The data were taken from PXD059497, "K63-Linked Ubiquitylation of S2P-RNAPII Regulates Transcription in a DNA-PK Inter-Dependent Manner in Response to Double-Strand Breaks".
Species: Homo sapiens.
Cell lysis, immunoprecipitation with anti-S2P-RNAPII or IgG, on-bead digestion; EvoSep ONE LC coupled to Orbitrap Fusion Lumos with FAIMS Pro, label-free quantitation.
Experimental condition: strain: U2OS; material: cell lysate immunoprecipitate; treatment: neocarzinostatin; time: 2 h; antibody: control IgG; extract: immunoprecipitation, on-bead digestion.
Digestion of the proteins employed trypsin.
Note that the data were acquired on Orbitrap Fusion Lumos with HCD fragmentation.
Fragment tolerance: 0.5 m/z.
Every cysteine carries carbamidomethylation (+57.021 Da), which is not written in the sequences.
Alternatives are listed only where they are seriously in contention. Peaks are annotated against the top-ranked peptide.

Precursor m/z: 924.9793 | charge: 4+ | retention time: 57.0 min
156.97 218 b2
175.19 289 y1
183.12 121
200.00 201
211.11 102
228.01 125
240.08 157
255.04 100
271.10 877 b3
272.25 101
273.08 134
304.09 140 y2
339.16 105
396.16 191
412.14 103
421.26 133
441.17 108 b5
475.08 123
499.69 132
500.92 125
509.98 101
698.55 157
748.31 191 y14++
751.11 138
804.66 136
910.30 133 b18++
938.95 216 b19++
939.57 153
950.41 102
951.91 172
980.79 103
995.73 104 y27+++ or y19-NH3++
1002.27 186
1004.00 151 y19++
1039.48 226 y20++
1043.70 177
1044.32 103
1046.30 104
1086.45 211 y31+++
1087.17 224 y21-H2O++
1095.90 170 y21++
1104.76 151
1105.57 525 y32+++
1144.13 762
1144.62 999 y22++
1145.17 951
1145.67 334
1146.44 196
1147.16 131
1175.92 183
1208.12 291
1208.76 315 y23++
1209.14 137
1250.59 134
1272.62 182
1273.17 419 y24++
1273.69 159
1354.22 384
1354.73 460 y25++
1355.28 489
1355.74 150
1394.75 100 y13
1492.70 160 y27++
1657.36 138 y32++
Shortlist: {"GVNIGGAGSYIYEKPLAEGPQ(deam)VTGPIEVPAARAEER": "medium, 70%", "GVNIGGAGSYIYEKPLAEGPQVTGPIEVPAARAEER isolated at M+1": "very low, 15%"}
Deamidation and a 13C precursor both add about 1 Da.
Source protein: Cysteine-rich protein 2 (CRIP2, P52943); Position in protein: 66-101